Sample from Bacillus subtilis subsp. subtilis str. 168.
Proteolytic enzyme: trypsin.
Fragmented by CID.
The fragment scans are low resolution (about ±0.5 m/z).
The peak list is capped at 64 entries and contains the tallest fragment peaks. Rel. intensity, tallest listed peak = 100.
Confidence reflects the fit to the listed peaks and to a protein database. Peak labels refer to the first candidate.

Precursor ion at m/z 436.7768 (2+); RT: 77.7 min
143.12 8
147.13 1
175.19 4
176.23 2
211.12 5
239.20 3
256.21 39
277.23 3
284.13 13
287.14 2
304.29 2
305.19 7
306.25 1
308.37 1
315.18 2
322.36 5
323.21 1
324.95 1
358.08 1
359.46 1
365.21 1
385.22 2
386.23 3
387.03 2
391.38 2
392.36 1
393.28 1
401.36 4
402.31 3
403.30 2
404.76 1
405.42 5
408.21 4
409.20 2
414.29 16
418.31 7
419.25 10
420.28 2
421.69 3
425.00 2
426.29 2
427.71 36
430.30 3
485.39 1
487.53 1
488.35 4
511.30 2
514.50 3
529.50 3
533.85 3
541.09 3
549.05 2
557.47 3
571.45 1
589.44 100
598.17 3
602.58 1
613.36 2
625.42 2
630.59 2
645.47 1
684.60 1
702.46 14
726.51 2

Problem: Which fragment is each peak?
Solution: 488.35 y4+, 589.44 y5+, 702.46 y6+, 284.13 b2+, 385.22 b3+, 514.50 b4+, 613.36 b5+, 726.51 b6+, 143.12 a1+, 256.21 a2+, 427.71 precursor-H2O++

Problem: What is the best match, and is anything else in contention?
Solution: (cam)-LITEVIK (prob. 85%)

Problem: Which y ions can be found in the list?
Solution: y4, y5 and y6.

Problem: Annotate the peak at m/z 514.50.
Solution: The signal at m/z 514.50 corresponds to b4+, namely the first 4 residues (LITE), charge 1+.

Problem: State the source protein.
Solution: Putative aminopeptidase YsdC (ysdC, P94521), residues 342 to 348.

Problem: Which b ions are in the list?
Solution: b2, b3, b4, b5 and b6.